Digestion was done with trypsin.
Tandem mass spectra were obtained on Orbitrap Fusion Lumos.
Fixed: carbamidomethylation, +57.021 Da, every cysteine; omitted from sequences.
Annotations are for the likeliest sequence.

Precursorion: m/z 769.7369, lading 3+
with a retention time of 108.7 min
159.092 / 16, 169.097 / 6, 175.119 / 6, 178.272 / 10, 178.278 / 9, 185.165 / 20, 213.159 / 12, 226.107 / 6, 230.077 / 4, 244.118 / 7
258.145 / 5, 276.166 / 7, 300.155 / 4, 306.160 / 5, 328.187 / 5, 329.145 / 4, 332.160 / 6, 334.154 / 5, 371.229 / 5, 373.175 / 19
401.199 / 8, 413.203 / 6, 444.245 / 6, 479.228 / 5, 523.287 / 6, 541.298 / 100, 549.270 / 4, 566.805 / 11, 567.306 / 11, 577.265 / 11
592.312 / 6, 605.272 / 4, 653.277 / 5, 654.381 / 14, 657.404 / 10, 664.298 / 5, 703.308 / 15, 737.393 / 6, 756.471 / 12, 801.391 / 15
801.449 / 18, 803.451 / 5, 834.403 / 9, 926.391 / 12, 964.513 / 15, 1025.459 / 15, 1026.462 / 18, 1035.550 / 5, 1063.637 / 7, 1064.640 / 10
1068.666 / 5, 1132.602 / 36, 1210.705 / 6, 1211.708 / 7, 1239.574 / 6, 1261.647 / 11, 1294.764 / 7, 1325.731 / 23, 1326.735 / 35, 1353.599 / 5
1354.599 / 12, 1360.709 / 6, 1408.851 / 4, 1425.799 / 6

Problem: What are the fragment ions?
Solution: y4 at 444.245, y5 +P at 541.298, y6 +I at 654.381, y7 +F at 801.449, y8 +Y at 964.513, y9 +A at 1035.550, y10 +P at 1132.602, y10(2+) at 566.805, y11 +E at 1261.647, y12 +V at 1360.709, y2-18 at 258.145, y5-18 at 523.287, int(PAY) at 332.160, int(SGIL) at 371.229, int(PAYF) at 479.228, int(PAYFI) at 592.312, imm W at 159.092, y10(2+) 13C at 567.306

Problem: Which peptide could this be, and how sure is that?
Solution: RSFWSGILVEPAYFIPPAEK
Confidence: 90%

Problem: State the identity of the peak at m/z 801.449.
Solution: m/z 801.449: y7, the last 7 residues (FIPPAEK), charge 1+.

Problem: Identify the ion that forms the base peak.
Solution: mz=541.298; ion=y5; description=the last 5 residues (PPAEK), charge 1+